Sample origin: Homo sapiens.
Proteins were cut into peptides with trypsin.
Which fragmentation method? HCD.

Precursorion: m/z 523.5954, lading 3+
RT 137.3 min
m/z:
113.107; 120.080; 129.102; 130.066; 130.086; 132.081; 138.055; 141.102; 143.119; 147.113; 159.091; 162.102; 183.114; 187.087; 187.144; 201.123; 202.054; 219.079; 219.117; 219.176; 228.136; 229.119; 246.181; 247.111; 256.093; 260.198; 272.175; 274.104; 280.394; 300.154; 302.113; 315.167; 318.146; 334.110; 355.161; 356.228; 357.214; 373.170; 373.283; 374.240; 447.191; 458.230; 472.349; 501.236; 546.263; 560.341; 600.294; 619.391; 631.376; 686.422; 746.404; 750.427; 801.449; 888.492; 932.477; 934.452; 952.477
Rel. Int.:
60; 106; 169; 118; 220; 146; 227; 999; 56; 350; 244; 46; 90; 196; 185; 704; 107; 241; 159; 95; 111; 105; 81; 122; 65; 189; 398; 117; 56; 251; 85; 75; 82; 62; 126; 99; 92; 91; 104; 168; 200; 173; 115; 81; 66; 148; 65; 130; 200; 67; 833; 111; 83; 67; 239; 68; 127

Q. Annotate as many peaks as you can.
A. y1+ +K 147.113; y2+ +L 260.198; y3+ +L 373.283; y3++ 187.144; y4+ +V 472.349; y5+ +M[Oxidation] 619.391; y6+ +M 750.427; y8+ +SD 952.477; b2+ +DL 229.119; b3+ +A 300.154; b4+ +M[Oxidation] 447.191; b5+ +V 546.263; y1-H2O+ 129.102; y1-NH3+ 130.086; y8-CH4SO+ 888.492; a2+ 201.123; int ASD-H2O 256.093; int ASD 274.104; int AM[Oxidation]V 318.146; int SDM 334.110; int VASD 373.170

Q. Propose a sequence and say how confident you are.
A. DLAM[Oxidation]VASDMM[Oxidation]VLLK
Conf.: 90%
Competing matches: DLAM[Oxidation]VASDM[Oxidation]MVLLK (prob. 5%)
Too few site-determining ions to place the modification firmly.

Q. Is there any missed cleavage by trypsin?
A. None were missed.

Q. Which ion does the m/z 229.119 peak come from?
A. It is b2+ at m/z 229.119: the first 2 residues (DL), charge 1+.

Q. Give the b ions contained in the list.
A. b2, b3, b4 and b5.